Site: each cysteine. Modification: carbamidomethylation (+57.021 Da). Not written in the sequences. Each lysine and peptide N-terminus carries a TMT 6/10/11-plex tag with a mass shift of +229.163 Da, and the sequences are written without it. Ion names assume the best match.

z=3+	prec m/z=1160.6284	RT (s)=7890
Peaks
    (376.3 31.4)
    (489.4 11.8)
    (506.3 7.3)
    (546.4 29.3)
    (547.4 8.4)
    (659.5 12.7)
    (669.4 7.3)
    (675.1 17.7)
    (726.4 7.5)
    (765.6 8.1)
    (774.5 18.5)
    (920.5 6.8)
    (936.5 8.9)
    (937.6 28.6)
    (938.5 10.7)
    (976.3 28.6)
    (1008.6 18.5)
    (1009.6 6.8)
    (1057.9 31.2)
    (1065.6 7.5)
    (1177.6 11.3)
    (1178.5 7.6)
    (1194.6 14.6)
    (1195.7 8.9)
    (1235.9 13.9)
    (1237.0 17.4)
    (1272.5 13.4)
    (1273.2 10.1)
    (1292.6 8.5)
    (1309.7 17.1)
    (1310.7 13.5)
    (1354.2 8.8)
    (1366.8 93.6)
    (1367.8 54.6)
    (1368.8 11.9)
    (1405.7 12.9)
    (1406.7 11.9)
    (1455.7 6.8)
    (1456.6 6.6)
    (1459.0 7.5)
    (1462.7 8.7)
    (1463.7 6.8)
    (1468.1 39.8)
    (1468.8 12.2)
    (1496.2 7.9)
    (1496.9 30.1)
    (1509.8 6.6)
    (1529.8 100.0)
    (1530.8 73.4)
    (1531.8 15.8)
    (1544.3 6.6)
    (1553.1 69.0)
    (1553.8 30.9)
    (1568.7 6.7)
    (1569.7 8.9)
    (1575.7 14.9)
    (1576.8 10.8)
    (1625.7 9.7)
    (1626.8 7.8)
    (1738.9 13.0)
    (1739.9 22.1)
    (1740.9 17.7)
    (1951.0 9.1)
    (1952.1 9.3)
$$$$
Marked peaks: 376.3 [y1], 489.4 [y2], 546.4 [y3], 659.5 [y4], 774.5 [y5], 937.6 [y6], 1008.6 [y7], 1194.6 [y8], 1309.7 [y9], 1509.8 [y11], 1951.0 [y16], 976.3 [y16^2], 1057.9 [y17^2], 506.3 [b2], 669.4 [b3], 726.4 [b4], 936.5 [b6], 1065.6 [b7], 1366.8 [b10], 1529.8 [b11], 765.6 [b11^2], 1739.9 [b13], 1237.0 [b20^2], 1468.1 [b24^2], 1496.2 [b25^2], 1553.1 [b26^2], 920.5 [y6-17], 1177.6 [y8-17], 1292.6 [y9-17], 1405.7 [y10-17], 1272.5 [b21^2 or y21^2], 547.4 [y3 13C], 938.5 [y6 13C], 1009.6 [y7 13C], 1178.5 [y8-17 13C], 1195.7 [y8 13C], 1310.7 [y9 13C], 1367.8 [b10 13C], 1406.7 [y10-17 13C], 1530.8 [b11 13C], 1952.1 [y16 13C]
Candidate peptides:
* YIYGPIESTIYPISGSSLDWAYDLGIK: 99%
Molecular formula: C159[13C]8H249N31[15N]2O47
Explained intensity: 76%
Backbone bonds with an ion: 18 of 26
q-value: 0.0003
Precursor neutral mass: 3478.863 Da

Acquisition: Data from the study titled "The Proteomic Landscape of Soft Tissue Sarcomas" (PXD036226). Source species: Homo sapiens. The sample: material: formalin-fixed paraffin-embedded tumour tissue; clinical group: soft tissue sarcoma; mixed: 10 sarcoma patient samples plus pooled reference; fraction: high-pH fraction 04. Peptides were generated by digestion with trypsin. Instrument: Orbitrap Fusion Lumos, CID. Fragment tolerance: 0.5 m/z.